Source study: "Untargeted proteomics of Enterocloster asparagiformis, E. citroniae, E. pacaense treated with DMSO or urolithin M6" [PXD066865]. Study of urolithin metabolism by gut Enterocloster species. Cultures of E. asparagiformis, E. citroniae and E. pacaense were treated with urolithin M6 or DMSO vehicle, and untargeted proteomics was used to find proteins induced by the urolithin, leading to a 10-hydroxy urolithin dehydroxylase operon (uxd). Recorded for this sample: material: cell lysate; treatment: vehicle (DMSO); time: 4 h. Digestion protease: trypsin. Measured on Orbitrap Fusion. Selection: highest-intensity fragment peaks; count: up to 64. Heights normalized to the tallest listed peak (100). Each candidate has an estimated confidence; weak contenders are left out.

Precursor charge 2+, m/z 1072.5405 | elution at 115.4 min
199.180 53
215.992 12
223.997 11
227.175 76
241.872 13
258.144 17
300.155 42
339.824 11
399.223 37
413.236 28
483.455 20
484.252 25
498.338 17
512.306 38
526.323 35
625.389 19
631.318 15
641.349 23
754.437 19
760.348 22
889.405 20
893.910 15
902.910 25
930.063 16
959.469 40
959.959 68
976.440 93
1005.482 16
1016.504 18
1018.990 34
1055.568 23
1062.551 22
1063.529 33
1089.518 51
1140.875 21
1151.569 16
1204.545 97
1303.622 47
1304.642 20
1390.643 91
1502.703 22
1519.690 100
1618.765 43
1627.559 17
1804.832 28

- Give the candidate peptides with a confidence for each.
  ILIGEVESVDISEEFAHEK (prob. 99%)

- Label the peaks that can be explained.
  199.180 a2+
227.175 b2+
258.144 y2-H2O+
300.155 int. IGE
399.223 int. IGEV
484.252 y4+
526.323 b5+
625.389 b6+
631.318 y5+
754.437 b7+
760.348 y6+
889.405 y7+
893.910 y16-H2O++
902.910 y16++
959.469 y17++
976.440 y8+
1055.568 b10+
1063.529 parent-H2O++
1089.518 y9+
1204.545 y10+
1303.622 y11+
1390.643 y12+
1519.690 y13+
1618.765 y14+
1804.832 y16+

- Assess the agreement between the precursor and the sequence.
  -0.9 ppm, based on a calculated m/z of 1072.5415.

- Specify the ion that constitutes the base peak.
  It is y13+ at m/z 1519.690: the last 13 residues (ESVDISEEFAHEK), charge 1+.

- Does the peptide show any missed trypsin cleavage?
  The peptide contains none.

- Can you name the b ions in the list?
  b2, b5, b6, b7 and b10.